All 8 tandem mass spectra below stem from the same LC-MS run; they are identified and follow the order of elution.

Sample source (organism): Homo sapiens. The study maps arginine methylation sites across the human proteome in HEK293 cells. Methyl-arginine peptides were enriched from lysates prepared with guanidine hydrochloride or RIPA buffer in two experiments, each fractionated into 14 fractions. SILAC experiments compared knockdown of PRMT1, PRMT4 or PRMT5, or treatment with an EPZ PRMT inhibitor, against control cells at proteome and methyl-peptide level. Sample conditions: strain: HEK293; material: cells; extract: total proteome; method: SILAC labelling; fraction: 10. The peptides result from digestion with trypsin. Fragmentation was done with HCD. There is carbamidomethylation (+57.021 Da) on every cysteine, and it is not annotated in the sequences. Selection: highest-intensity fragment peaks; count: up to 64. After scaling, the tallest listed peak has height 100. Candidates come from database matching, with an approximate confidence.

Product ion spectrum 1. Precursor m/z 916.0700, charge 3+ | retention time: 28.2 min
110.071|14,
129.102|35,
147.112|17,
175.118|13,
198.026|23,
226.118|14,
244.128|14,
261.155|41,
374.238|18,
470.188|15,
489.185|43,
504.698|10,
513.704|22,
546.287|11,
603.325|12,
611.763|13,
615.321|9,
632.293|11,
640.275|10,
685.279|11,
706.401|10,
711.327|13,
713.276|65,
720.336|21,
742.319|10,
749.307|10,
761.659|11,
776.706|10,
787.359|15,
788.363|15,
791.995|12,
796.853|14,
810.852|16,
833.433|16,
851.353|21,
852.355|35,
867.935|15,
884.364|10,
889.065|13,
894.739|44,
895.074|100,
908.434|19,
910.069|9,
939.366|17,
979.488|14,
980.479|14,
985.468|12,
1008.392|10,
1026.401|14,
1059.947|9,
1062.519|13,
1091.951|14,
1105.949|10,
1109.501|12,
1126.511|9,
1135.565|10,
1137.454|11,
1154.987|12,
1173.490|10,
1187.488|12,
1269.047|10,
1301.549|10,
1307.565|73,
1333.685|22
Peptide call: RCGDSHPESPVGFGHM[+15.9949]STTGCVLNK 99%
Calculated mass: 2745.2058 Da
Protein's organism: Homo sapiens
Precursor neutral mass: 2745.188 Da
Residues whose order the peaks leave open: R1-D4, S5-H6, P7-E8, P10-V11, F13-G14, S17-C21
Annotation: 110.071 -> imm(H), 129.102 -> y1-H2O, 147.112 -> y1, 244.128 -> y2-NH3, 261.155 -> y2, 374.238 -> y3, 470.188 -> b8 2+, 489.185 -> b4, 504.698 -> b9-H2O 2+, 513.704 -> b9 2+, 611.763 -> b11 2+, 632.293 -> y11 2+, 640.275 -> b12 2+, 685.279 -> a6, 713.276 -> b6, 742.319 -> b14 2+, 810.852 -> b15 2+, 884.364 -> b16 2+, 894.739 -> prec-CH4SO 3+, 895.074 -> prec-CH4SO 3+ isotope, 910.069 -> prec-H2O 3+, 939.366 -> b8, 979.488 -> y9, 1008.392 -> b9-H2O, 1026.401 -> b9, 1062.519 -> y10-CH4SO, 1109.501 -> y10-NH3, 1126.511 -> y10, 1137.454 -> b21 2+

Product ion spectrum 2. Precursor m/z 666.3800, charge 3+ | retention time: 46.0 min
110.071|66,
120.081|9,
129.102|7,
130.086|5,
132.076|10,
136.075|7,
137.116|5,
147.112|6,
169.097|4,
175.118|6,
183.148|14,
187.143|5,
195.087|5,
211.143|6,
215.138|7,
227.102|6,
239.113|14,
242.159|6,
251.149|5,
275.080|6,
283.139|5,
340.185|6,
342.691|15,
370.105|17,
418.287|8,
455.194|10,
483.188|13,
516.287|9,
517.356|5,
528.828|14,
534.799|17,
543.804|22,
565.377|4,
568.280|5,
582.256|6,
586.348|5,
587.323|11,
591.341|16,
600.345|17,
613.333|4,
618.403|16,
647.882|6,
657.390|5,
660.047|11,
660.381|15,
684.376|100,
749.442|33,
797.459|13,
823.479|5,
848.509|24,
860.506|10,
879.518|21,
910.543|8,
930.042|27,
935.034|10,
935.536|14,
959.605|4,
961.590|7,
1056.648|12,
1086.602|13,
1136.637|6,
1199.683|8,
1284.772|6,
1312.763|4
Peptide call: HTLLRAPAPELLPANVAGR selected as M+1 90%
Calculated mass: 1995.1378 Da
Protein's organism: Homo sapiens
Precursor neutral mass: 1996.118 Da (M+1 peak)
Residues whose order the peaks leave open: L3-A8, P9-E10, N15-G18
Annotation: 110.071 -> imm(H), 169.097 -> internal AP, 175.118 -> y1, 183.148 -> internal LP-CO, 187.143 -> internal TL-CO, 211.143 -> internal LP, 215.138 -> internal TL, 227.102 -> internal PE, 239.113 -> b2, 283.139 -> internal PAN, 340.185 -> internal PEL, 342.691 -> y7 2+, 516.287 -> y5, 534.799 -> b10-H2O 2+, 543.804 -> b10 2+, 587.323 -> y6, 591.341 -> b11-H2O 2+, 600.345 -> b11 2+, 647.882 -> b12-H2O 2+, 660.047 -> prec-H2O 3+, 660.381 -> prec-NH3 3+, 684.376 -> y7, 797.459 -> y8, 860.506 -> b8, 879.518 -> y17 2+, 910.543 -> y9, 930.042 -> y18 2+, 1086.602 -> b10, 1136.637 -> y11, 1199.683 -> b11, 1284.772 -> a12, 1312.763 -> b12

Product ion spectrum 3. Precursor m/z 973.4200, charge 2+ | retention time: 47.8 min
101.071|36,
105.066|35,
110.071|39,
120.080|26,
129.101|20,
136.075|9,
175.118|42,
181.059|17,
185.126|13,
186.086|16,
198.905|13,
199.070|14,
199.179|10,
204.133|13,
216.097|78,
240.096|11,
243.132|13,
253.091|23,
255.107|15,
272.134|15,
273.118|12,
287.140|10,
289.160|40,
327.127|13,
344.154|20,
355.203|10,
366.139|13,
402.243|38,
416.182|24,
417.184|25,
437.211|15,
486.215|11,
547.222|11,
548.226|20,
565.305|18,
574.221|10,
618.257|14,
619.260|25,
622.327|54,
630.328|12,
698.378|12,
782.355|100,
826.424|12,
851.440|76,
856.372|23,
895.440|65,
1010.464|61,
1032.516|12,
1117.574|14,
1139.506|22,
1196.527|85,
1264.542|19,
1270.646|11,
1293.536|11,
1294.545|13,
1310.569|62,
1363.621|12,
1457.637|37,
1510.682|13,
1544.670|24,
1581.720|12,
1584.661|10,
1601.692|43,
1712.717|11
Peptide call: SQQGSFNGEDICGYINR selected as M+1 85%; or SQQ[+0.9840]GSFNGEDICGYINR 5%
Calculated mass: 1943.8432 Da
Protein's organism: Homo sapiens
Precursor neutral mass: 1944.825 Da (M+1 peak)
Residues whose order the peaks leave open: S1-Q2
Annotation, assuming the first: 101.071 -> imm(Q), 120.080 -> imm(F), 136.075 -> imm(Y), 175.118 -> y1, 186.086 -> internal QG, 199.070 -> b2-NH3, 216.097 -> b2, 255.107 -> internal QGS-H2O, 272.134 -> y2-NH3, 273.118 -> internal QGS, 289.160 -> y2, 327.127 -> b3-NH3, 344.154 -> b3, 402.243 -> y3, 565.305 -> y4, 622.327 -> y5, 782.355 -> y6, 856.372 -> y15-H2O 2+, 895.440 -> y7, 1010.464 -> y8, 1139.506 -> y9, 1196.527 -> y10, 1293.536 -> y11-NH3, 1294.545 -> y11-NH3 isotope, 1310.569 -> y11, 1457.637 -> y12, 1544.670 -> y13, 1584.661 -> y14-NH3, 1601.692 -> y14, 1712.717 -> y15-NH3

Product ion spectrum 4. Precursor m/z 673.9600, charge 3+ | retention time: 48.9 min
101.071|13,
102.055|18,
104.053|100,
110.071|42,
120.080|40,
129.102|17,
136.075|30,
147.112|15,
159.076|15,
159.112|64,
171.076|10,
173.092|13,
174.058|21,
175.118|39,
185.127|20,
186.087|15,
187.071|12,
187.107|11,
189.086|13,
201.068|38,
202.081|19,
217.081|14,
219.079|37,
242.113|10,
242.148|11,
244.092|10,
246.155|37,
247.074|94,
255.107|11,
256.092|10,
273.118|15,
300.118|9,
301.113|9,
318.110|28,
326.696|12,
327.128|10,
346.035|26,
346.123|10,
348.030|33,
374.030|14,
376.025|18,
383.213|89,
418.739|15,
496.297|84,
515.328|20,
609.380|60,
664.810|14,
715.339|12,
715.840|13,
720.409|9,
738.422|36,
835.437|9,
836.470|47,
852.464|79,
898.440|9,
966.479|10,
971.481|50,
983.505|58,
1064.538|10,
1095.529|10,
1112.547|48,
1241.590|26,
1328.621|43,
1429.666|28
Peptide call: MDAN[+0.9840]SATSEEMNEIIHAR 98%
Calculated mass: 2018.8674 Da
Protein's organism: Homo sapiens
Precursor neutral mass: 2018.858 Da
Residues whose order the peaks leave open: M1-D2, N4-A6
Annotation: 102.055 -> imm(E), 104.053 -> imm(M), 110.071 -> imm(H), 159.076 -> internal SA, 171.076 -> internal TS-H2O, 173.092 -> internal AT, 175.118 -> y1, 187.071 -> internal DA, 189.086 -> internal TS, 217.081 -> internal SE, 219.079 -> a2, 244.092 -> internal NE, 246.155 -> y2, 247.074 -> b2, 318.110 -> b3, 346.123 -> internal SEE, 383.213 -> y3, 496.297 -> y4, 609.380 -> y5, 664.810 -> y11 2+, 715.339 -> y12 2+, 715.840 -> y12 2+ isotope, 720.409 -> y6-H2O, 738.422 -> y6, 835.437 -> y7-NH3, 852.464 -> y7, 966.479 -> y8-NH3, 983.505 -> y8, 1095.529 -> y9-NH3, 1112.547 -> y9, 1241.590 -> y10, 1328.621 -> y11, 1429.666 -> y12

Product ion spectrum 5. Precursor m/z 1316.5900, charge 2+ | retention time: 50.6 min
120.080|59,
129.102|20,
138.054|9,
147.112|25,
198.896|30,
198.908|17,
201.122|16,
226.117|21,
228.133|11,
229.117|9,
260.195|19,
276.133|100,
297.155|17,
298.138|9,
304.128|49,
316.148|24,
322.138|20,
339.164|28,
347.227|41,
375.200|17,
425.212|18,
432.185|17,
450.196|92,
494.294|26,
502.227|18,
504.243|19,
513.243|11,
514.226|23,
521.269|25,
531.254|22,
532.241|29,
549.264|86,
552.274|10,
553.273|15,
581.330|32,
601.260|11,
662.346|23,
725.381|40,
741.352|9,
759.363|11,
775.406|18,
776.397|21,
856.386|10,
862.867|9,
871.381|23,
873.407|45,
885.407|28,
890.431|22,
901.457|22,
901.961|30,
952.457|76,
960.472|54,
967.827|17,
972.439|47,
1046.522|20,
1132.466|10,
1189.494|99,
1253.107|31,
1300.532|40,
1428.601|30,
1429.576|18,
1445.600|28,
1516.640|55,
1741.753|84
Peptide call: SSFQVLNNPQAQQGCSCGSSFSIK selected as M+1 85%; or other 15%
Calculated mass: 2630.1853 Da
Protein's organism: Homo sapiens
Precursor neutral mass: 2631.165 Da (M+1 peak)
Residues whose order the peaks leave open: S1-F3, P9-Q10, G18-S19
Annotation: 120.080 -> imm(F), 129.102 -> y1-H2O, 147.112 -> y1, 201.122 -> internal SI, 226.117 -> internal PQ, 228.133 -> internal QV, 260.195 -> y2, 276.133 -> internal FQ, 297.155 -> internal PQA, 304.128 -> b3-H2O, 322.138 -> b3, 347.227 -> y3, 375.200 -> internal FQV, 425.212 -> internal PQAQ, 432.185 -> b4-H2O, 450.196 -> b4, 494.294 -> y4, 521.269 -> a5, 531.254 -> b5-H2O, 532.241 -> b5-NH3, 549.264 -> b5, 553.273 -> internal PQAQQ, 581.330 -> y5, 662.346 -> b6, 725.381 -> y7, 759.363 -> b7-NH3, 776.397 -> b7, 862.867 -> y16-NH3 2+, 871.381 -> y16 2+, 873.407 -> b8-NH3, 885.407 -> y8, 890.431 -> b8, 972.439 -> y9, 1132.466 -> y10, 1189.494 -> y11, 1300.532 -> y12-NH3, 1445.600 -> y13, 1516.640 -> y14, 1741.753 -> y16

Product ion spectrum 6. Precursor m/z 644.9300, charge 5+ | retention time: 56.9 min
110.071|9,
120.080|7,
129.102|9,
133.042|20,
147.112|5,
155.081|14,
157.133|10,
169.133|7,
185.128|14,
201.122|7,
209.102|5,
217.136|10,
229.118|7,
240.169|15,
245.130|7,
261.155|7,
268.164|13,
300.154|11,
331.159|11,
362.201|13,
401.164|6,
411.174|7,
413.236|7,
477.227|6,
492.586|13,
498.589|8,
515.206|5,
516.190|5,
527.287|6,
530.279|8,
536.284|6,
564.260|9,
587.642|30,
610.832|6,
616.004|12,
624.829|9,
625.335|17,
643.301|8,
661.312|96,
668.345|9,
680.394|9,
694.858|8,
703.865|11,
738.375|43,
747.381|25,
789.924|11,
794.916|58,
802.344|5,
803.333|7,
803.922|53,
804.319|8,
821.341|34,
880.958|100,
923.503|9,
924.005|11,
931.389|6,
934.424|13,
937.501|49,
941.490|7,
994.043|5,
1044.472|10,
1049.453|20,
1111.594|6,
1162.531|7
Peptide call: YRQVASHVGLHSASIPGILALDLCPSDTNK selected as M+1 90%
Calculated mass: 3218.6506 Da
Protein's organism: Homo sapiens
Precursor neutral mass: 3219.614 Da (M+1 peak)
Residues whose order the peaks leave open: Y1-V8, G9-L10, P16-G17
Annotation: 110.071 -> imm(H), 129.102 -> y1-H2O, 133.042 -> imm(C(cam)), 147.112 -> y1, 155.081 -> internal PG, 157.133 -> internal LA-CO, 185.128 -> internal LA, 201.122 -> internal SI, 229.118 -> internal LD, 261.155 -> y2, 268.164 -> internal IPG, 300.154 -> internal ALD, 331.159 -> y6 2+, 362.201 -> y3, 401.164 -> internal PSDT, 411.174 -> y7 2+, 413.236 -> internal LALD, 477.227 -> y4, 498.589 -> b14 3+, 515.206 -> internal PSDTN, 536.284 -> b15 3+, 564.260 -> y5, 587.642 -> b17 3+, 624.829 -> b11 2+, 625.335 -> b18 3+, 643.301 -> y6-H2O, 661.312 -> y6, 668.345 -> b12 2+, 694.858 -> b13-H2O 2+, 703.865 -> b13 2+, 738.375 -> b14-H2O 2+, 747.381 -> b14 2+, 794.916 -> b15-H2O 2+, 803.333 -> y7-H2O, 803.922 -> b15 2+, 804.319 -> y7-NH3, 821.341 -> y7, 880.958 -> b17 2+, 934.424 -> y8, 937.501 -> b18 2+, 941.490 -> b8, 994.043 -> b19 2+, 1049.453 -> y9, 1111.594 -> b10, 1162.531 -> y10

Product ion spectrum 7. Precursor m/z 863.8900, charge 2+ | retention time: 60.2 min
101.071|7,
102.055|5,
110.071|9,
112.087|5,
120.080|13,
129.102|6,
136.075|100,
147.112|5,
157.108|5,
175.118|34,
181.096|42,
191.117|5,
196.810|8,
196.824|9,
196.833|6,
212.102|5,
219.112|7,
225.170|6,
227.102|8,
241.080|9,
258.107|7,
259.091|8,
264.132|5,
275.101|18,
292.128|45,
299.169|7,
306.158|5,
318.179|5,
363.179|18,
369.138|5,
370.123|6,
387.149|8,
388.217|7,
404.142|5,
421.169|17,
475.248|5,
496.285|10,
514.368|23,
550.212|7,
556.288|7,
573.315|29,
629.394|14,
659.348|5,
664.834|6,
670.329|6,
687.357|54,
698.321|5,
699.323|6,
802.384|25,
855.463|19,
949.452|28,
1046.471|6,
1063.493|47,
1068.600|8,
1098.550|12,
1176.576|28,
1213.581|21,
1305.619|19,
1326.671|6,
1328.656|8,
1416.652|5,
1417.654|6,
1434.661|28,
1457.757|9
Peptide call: YQEELNFDNPLGMR selected as M+1 90%
Calculated mass: 1724.7828 Da
Protein's organism: Homo sapiens
Precursor neutral mass: 1725.765 Da (M+1 peak)
Residues whose order the peaks leave open: Y1-Q2, P10-L11
Annotation: 101.071 -> imm(Q), 102.055 -> imm(E), 112.087 -> imm(R-NH3), 120.080 -> imm(F), 136.075 -> imm(Y), 157.108 -> y1-H2O, 175.118 -> y1, 212.102 -> internal NP, 241.080 -> internal EE-H2O, 258.107 -> internal QE, 259.091 -> internal EE, 264.132 -> a2, 275.101 -> b2-NH3, 292.128 -> b2, 306.158 -> y2, 363.179 -> y3, 369.138 -> internal QEE-H2O, 387.149 -> internal QEE, 404.142 -> b3-NH3, 421.169 -> b3, 550.212 -> b4, 556.288 -> y5-NH3, 573.315 -> y5, 670.329 -> y6-NH3, 687.357 -> y6, 802.384 -> y7, 949.452 -> y8, 1046.471 -> y9-NH3, 1063.493 -> y9, 1176.576 -> y10, 1305.619 -> y11, 1416.652 -> y12-H2O, 1417.654 -> y12-H2O isotope, 1434.661 -> y12
Probable second peptide in the scan: RLPEYPQVDDLLLR, charge 2, m/z 863.97; its peaks: 496.285 -> b4, 514.368 -> y4, 629.394 -> y5, 659.348 -> b5, 1068.600 -> y9, 1098.550 -> b9, 1213.581 -> b10, 1457.757 -> y12

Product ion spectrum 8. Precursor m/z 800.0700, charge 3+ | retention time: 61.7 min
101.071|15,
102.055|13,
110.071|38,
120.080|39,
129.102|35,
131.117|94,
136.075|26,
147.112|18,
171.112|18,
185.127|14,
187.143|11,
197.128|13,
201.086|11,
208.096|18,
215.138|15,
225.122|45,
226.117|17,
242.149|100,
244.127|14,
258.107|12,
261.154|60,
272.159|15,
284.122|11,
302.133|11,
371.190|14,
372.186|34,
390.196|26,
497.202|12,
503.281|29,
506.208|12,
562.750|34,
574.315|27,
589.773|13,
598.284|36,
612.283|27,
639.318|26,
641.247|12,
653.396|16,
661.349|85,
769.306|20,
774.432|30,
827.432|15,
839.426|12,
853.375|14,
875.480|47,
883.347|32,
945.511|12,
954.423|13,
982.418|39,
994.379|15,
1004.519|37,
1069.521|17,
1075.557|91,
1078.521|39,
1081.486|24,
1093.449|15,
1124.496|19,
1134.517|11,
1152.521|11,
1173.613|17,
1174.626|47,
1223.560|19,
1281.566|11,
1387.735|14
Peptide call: LQEDTSAHQNVVAETLSALENK selected as M+1 90%
Calculated mass: 2396.1819 Da
Protein's organism: Homo sapiens
Precursor neutral mass: 2397.188 Da (M+1 peak)
Residues whose order the peaks leave open: L1-Q2, D4-Q9
Annotation: 101.071 -> imm(Q), 102.055 -> imm(E), 110.071 -> imm(H), 129.102 -> y1-H2O, 147.112 -> y1, 171.112 -> internal VA, 185.127 -> internal AL, 187.143 -> internal TL-CO, 197.128 -> internal TL-H2O, 201.086 -> internal AE, 215.138 -> internal TL, 225.122 -> b2-NH3, 242.149 -> b2, 244.127 -> y2-NH3, 258.107 -> internal QE, 261.154 -> y2, 272.159 -> internal LSA, 284.122 -> internal AET-H2O, 302.133 -> internal AET, 371.190 -> b3, 372.186 -> y3-H2O, 390.196 -> y3, 503.281 -> y4, 562.750 -> b10 2+, 574.315 -> y5, 612.283 -> b11 2+, 661.349 -> y6, 774.432 -> y7, 875.480 -> y8, 1004.519 -> y9, 1069.521 -> y20-H2O 2+, 1075.557 -> y10, 1078.521 -> y20 2+, 1124.496 -> b10, 1174.626 -> y11, 1223.560 -> b11, 1387.735 -> y13